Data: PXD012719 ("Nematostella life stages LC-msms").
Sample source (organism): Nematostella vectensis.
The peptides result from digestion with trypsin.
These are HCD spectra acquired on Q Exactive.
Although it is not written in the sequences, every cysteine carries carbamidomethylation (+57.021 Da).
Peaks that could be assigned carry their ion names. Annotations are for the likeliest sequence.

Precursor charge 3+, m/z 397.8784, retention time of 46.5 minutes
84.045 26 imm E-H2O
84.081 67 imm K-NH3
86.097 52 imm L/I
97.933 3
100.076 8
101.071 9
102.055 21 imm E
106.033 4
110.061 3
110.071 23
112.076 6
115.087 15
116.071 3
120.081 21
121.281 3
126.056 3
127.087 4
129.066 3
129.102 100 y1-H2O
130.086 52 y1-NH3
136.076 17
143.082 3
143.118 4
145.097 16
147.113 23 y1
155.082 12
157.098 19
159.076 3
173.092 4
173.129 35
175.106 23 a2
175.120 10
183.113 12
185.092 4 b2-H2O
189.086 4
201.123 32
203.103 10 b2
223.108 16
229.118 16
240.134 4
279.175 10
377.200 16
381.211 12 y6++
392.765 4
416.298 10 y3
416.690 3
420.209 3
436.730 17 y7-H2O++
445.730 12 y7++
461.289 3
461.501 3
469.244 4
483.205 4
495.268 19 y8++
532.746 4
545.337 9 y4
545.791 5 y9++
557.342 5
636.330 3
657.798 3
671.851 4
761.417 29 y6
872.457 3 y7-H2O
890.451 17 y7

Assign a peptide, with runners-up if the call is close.
TTVESEELRK
Estimated confidence: confident, 99%